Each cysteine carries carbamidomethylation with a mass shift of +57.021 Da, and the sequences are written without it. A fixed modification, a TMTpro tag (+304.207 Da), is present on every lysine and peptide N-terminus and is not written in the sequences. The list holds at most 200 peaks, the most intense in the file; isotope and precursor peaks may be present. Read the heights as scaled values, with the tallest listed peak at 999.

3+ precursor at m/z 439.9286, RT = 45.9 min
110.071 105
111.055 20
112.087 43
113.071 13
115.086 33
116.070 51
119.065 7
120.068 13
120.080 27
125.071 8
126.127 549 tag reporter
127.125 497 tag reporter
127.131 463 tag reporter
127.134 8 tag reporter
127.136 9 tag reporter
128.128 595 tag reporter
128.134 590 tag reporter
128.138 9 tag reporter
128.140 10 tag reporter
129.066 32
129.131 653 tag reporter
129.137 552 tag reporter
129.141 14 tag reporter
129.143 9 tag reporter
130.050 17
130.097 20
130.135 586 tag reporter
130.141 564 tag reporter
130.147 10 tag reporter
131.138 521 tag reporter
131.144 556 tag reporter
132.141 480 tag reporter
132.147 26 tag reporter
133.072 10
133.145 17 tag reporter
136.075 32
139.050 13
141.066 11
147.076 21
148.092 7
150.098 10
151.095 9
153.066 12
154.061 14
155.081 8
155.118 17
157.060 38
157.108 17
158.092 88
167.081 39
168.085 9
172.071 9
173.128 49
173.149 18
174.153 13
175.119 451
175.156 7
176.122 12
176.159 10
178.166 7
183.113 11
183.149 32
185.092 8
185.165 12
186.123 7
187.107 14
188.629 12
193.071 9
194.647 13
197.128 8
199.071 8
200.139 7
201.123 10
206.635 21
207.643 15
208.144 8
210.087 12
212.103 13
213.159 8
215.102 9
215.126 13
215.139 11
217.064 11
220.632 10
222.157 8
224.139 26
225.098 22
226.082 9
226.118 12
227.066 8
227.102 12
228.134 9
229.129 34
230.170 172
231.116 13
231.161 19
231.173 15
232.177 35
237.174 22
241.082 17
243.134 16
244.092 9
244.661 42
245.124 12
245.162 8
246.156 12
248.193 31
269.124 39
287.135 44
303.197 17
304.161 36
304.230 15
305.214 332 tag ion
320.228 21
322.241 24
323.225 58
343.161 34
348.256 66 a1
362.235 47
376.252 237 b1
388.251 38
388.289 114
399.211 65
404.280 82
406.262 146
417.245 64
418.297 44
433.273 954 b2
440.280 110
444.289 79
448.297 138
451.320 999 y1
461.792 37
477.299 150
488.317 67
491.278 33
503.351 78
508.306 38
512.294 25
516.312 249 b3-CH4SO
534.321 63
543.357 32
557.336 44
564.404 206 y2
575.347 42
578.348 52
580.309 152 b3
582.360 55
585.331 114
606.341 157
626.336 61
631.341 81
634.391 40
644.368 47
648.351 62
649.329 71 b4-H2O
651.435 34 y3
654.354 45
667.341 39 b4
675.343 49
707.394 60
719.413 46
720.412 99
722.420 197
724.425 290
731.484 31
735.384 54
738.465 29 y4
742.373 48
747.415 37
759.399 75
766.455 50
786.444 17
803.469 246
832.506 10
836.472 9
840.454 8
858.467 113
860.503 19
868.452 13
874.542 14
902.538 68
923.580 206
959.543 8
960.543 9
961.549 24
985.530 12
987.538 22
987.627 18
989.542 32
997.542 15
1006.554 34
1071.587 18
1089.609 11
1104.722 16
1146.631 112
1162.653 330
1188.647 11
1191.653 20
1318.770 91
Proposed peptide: AGM(+15.99)SSLK, very high
Mods: oxidation on M3
Calculated mass: 1316.7619 Da
Backbone bonds with an ion: 6 of 6
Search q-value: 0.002
Source protein: T-complex protein 1 subunit zeta (Cct6a, P80317)
Protein positions: 524-530
Organism: Mus musculus
Residues whose order the peaks leave open: none
Likely co-fragmented peptide: EGKPINLSHR/4 at m/z 440.52, with y1 175.119, y3 399.211, b2 491.278, y4 512.294, y5 626.336, y7 836.472, b3 923.580

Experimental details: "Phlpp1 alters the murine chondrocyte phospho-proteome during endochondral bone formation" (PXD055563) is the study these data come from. In terms of species, the sample is from Mus musculus. Recorded for this sample: material: chondrocytes; extract: total protein (unenriched); fraction: 09. Proteolytic enzyme: trypsin. Measured on Orbitrap Fusion Lumos.